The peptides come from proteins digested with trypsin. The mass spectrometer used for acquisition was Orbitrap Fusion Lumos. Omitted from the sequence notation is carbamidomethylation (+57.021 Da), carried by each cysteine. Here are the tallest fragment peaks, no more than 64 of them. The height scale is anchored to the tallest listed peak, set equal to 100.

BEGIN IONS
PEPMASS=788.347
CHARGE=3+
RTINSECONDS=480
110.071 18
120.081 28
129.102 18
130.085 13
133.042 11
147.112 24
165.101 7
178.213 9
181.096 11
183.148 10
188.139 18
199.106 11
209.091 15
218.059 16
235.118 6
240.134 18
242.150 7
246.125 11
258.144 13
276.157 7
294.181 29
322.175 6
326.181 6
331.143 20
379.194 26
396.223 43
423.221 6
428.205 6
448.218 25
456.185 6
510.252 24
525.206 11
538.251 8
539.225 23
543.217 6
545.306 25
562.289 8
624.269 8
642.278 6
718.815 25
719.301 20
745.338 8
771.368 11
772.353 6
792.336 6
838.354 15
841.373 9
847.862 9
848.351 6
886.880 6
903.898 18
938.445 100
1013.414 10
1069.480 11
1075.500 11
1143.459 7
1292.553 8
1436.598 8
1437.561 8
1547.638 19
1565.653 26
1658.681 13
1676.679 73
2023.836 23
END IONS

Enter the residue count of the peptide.
A total of 21 residues.

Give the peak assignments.
y8+ at 938.45 | y15-NH3+ at 1676.68 | imm F at 120.08 | y14+ at 1565.65 | b4-H2O+ at 379.19 | y13++ at 718.82 | y1+ at 147.11 | y4+ at 510.25 | y18+ at 2023.84 | b5-H2O+ at 539.23 | int(LGC) at 331.14 | y14-H2O+ at 1547.64 | y16++ at 903.90 | imm H at 110.07 | y1-H2O+ at 129.10 | int(GC) at 218.06 | b2-H2O+ at 209.09 | y15-H2O++ at 838.35 | y2-H2O+ at 258.14 | y1-NH3+ at 130.09 | y9+ at 1075.50 | a2+ at 199.11 | imm C(cam) at 133.04 | y13+ at 1436.60 | y11+ at 1292.55 | y9++ at 538.25 | y2+ at 276.16 | int(LQ) at 242.15 | b3-H2O+ at 322.18 | int(HP) at 235.12 | y3+ at 423.22

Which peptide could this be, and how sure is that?
EPLGCLQEGSGCHPTTESFEK (prob. 0.99)

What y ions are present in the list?
y1, y2, y3, y4, y8, y9, y11, y13, y14, y16 and y18.

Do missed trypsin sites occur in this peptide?
Zero.